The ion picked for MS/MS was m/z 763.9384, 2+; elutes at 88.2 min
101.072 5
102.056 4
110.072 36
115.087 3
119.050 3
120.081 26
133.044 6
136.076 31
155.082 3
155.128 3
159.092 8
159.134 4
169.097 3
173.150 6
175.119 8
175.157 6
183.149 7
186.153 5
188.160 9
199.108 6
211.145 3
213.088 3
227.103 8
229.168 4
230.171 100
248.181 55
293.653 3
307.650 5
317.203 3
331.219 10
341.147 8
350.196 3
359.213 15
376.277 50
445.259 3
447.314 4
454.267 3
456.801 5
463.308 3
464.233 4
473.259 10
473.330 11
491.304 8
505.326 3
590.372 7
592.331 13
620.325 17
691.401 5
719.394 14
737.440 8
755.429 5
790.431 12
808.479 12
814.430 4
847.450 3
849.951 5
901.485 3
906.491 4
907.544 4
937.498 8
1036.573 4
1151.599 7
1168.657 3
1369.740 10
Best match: (tmt)-ENFVAFVDK(tmt) (very strong)
PTMs: a TMT 6/10/11-plex tag on the N-terminus and a TMT 6/10/11-plex tag on K9 | Molecular formula: C66[13C]8H113N13[15N]2O19 | Matched intensity: 53% | Bond coverage: 8 of 8 | From protein: Albumin (ALB, P02769) | Precursor neutral mass: 1525.862 Da | Specificity: one end was not made by the enzyme | Stretches of unproven order: none
What each peak is: Imm-E 102.056; Imm-F 120.081; intact tag 230.171; a1 331.219; b1 359.213; y1 376.277; a2 445.259; b2 473.259; y2 491.304; y3 590.372; a3 592.331; b3 620.325; a4 691.401; b4 719.394; y4 737.440; precursor-NH3^2 755.429; b5 790.431; y5 808.479; y6 907.544; b6 937.498; b7 1036.573; b8 1151.599; y8 1168.657

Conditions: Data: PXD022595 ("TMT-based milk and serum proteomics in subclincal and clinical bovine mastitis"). The sample was obtained from Bos taurus. Conditions of this sample: material: serum. The enzyme used for digestion was trypsin. Instrument | Q Exactive.